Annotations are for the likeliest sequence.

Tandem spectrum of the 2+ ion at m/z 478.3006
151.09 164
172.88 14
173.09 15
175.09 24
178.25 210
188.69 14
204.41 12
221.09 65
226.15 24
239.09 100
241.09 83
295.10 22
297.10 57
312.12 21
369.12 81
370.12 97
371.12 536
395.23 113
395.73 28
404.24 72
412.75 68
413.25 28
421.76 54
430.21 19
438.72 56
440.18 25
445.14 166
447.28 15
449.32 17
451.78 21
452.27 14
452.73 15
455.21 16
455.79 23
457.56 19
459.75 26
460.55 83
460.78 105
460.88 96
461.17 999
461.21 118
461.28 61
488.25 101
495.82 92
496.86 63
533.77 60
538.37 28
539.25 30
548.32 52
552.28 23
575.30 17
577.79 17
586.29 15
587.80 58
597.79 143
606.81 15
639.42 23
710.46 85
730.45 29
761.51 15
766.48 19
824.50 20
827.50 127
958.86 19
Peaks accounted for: 730.45 y(7); 827.50 y(8) +P; 226.15 b(2) +KP; 538.37 b(5) +KIA; 639.42 b(6) +T; 710.46 b(7) +A; 824.50 b(8) +N; 412.75 b(8)^2; 449.32 b(4)-18; 404.24 b(8)-17^2
Top candidate: KPKIATANL (90%)
Molecular formula: C43H78N12O12 | Calculated mass: 954.5862 Da | Precursor error: +0.5 ppm | Matched intensity: 10% | Cleavages seen: 6 of 8 | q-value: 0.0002 | Observed mass: 954.587 Da

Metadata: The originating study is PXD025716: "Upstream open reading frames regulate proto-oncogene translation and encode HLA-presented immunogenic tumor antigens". Species: Homo sapiens. Sample details: material: CD34-enriched hematopoietic progenitor cells from mobilized blood; clinical group: benign (no hematological malignancy); extract: HLA class I peptides (W6/32 immunoaffinity); method: nano-LC-MS/MS, Orbitrap Fusion Lumos, CID, positive. Take into account that no protease digestion was applied to these peptides. The data were collected using CID fragmentation.